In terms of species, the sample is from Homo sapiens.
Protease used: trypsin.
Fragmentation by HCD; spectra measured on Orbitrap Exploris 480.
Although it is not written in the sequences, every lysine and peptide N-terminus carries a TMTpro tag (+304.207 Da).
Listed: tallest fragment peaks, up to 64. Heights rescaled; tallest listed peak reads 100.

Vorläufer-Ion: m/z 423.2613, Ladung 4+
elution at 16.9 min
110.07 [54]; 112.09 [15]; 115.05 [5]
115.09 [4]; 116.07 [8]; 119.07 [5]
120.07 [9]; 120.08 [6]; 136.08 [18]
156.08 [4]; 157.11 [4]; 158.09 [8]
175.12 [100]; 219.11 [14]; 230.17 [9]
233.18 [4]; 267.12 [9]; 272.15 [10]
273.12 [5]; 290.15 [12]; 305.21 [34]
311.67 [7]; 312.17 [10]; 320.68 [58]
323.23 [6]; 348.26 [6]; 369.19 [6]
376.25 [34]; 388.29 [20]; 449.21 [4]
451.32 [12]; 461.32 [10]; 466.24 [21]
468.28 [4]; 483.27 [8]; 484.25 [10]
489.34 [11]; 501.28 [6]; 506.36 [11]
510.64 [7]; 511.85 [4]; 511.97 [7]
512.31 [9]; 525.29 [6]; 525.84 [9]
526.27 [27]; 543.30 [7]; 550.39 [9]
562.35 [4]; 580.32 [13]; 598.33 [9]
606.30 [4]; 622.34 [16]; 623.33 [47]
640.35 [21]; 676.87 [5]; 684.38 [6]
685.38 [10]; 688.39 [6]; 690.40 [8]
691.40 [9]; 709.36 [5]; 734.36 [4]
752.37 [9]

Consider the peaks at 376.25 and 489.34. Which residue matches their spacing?
Spacing 113.09 -> leucine or isoleucine (L/I), residue mass 113.08.

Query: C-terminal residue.
It is arginine (R).

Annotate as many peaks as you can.
* 175.12 = y1 +R
* 290.15 = y2 +D
* 543.30 = y4 +PR
* 272.15 = y4(2+)
* 640.35 = y5 +P
* 320.68 = y5(2+)
* 376.25 = b1 +A
* 489.34 = b2 +L
* 461.32 = b3(2+) +K
* 525.84 = b4(2+) +E
* 157.11 = y1-18
* 158.09 = y1-17
* 273.12 = y2-17
* 525.29 = y4-18
* 526.27 = y4-17
* 622.34 = y5-18
* 623.33 = y5-17
* 311.67 = y5-18(2+)
* 312.17 = y5-17(2+)
* 752.37 = y6-17
* 348.26 = a1
* 369.19 = int(PRD)
* 466.24 = int(PPRD)
* 562.35 = int(KE)
* 112.09 = imm(R-17)
* 305.21 = tag ion

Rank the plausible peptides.
ALKEPPRDR - very strong, 99%

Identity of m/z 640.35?
The ion at m/z 640.35 is y5, corresponding to the last 5 residues (PPRDR), charge 1+.